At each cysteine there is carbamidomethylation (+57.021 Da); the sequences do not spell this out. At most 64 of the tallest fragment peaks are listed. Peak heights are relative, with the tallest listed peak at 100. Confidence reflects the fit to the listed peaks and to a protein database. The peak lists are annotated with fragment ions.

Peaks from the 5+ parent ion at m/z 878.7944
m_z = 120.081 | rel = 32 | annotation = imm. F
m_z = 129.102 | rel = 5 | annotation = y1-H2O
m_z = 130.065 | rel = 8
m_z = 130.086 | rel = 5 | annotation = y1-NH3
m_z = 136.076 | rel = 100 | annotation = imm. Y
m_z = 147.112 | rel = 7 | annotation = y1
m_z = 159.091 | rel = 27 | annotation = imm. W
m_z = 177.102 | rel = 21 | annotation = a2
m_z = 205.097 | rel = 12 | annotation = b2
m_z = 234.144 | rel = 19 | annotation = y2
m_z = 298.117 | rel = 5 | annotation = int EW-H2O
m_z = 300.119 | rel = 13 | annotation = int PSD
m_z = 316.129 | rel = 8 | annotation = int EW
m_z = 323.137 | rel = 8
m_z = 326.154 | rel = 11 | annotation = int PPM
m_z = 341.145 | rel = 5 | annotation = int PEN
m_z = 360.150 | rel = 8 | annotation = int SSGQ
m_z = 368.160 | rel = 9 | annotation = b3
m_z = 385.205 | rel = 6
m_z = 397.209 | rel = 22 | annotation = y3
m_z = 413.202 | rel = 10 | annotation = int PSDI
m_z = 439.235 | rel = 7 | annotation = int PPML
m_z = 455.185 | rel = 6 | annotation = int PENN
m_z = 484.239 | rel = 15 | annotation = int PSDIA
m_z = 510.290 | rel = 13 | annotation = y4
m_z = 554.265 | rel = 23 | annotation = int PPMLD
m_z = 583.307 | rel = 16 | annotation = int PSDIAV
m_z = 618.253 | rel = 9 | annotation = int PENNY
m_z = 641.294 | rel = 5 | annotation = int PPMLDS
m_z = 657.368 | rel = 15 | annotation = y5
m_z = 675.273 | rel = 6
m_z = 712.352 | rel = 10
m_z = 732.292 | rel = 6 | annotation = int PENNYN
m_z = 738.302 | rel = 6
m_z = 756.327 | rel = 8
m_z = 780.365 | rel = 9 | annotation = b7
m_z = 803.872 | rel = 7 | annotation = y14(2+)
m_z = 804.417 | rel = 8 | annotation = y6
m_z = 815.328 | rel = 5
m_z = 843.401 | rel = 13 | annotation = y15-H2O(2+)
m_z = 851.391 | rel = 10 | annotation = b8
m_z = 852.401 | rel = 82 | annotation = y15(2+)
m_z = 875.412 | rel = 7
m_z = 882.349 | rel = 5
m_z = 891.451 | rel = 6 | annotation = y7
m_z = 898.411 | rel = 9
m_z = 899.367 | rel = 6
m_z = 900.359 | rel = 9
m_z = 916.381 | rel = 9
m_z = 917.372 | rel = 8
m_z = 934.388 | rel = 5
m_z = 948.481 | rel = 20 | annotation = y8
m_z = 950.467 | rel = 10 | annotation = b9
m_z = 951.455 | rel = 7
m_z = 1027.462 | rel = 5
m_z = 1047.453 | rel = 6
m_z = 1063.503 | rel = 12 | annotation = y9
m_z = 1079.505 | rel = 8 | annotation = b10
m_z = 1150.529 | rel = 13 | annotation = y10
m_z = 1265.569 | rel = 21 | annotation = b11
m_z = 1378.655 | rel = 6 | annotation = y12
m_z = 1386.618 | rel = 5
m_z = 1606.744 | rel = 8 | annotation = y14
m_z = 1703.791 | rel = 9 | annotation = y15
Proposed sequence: GFYPSDIAVEWESSGQPENNYNTTPPMLDSDGSFFLYSK
Match confidence: 99%
Also possible: -
Modifications: none; Molecular formula: C198H277N45O67S; Calculated mass: 4388.9372 Da; Error: -0.4 ppm; Intensity explained: 83%; Bond coverage: 20 of 38; Protein match: Immunoglobulin heavy constant gamma 3 (IGHG3, P01860); Position in protein: 301-339; Species: Homo sapiens; Measured neutral mass: 4388.936 Da; Order not shown by the fragments: G1-F2, P4-I7, E12-T24, P26-M27, L28-D29

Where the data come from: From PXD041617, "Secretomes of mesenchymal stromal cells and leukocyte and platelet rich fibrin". The sample was sourced from Homo sapiens. Conditions of this sample: material: L-PRF conditioned medium; extract: conditioned medium, 3 kDa ultrafiltration. Cleavage enzyme: trypsin. Peptides were fragmented with HCD and the spectra were recorded on LTQ Orbitrap Elite.